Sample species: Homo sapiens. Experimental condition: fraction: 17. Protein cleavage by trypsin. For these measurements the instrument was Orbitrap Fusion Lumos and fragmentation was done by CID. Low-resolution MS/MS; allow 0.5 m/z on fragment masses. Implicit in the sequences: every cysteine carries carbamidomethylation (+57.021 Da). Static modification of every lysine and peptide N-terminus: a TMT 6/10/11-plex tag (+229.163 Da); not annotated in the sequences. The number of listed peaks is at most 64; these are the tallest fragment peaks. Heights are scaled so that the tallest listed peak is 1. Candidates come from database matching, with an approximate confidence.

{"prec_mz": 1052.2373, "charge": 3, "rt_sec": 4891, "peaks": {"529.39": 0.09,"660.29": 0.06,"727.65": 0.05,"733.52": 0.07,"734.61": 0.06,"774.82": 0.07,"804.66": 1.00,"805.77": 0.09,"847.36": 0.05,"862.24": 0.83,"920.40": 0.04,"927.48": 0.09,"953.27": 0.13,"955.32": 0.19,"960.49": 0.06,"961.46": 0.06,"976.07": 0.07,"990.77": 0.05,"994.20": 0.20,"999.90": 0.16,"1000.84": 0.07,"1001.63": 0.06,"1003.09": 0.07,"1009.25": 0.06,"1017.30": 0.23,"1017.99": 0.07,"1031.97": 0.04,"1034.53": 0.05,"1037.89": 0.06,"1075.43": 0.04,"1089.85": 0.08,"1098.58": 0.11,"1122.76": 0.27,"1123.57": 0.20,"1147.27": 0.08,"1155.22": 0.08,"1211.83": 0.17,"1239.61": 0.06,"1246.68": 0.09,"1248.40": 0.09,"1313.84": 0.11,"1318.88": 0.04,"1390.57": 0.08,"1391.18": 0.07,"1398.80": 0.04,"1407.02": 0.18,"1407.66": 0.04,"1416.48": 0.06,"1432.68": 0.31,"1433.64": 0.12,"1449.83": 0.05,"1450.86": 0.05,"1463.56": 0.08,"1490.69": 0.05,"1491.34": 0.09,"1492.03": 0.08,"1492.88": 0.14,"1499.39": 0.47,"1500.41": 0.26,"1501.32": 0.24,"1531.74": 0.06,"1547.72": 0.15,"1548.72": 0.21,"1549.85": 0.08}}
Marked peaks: 733.52 (y2 +KK), 1122.76 (y5 +PYE), 804.66 (y7^2+ +KQ), 862.24 (y8^2+ +D), 955.32 (y10^2+ +AD), 990.77 (y11^2+ +A), 1098.58 (y13^2+ +NT), 1155.22 (y14^2+ +N), 1248.40 (y15^2+ +W), 1313.84 (y16^2+ +M), 1407.02 (y18^2+ +GE), 529.39 (b3 +LGE), 660.29 (b4 +M), 960.49 (b6 +WN), 1246.68 (b9 +NTA), 1432.68 (b11 +AD), 1547.72 (b12 +D), 953.27 (b13^2+ +K), 1017.30 (b14^2+ +Q), 1147.27 (b16^2+ +PY), 1211.83 (b17^2+ +E), 1390.57 (b18^2+ +K), 927.48 (b18^3+), 1123.57 (y5 isotope), 1433.64 (b11 isotope)
Candidate: LGEMWNNTAADDKQPYEKK 99%
Modifications: only the fixed ones; Calculated monoisotopic mass: 3153.6940 Da; Mass error: -1.2 ppm; Explained intensity: 57%; Bonds covered: 14 of 18; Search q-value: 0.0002; Species: Homo sapiens; Neutral mass: 3153.690 Da; Order taken from the database: G2-E3, N7-T8, A10-D11, P15-Y16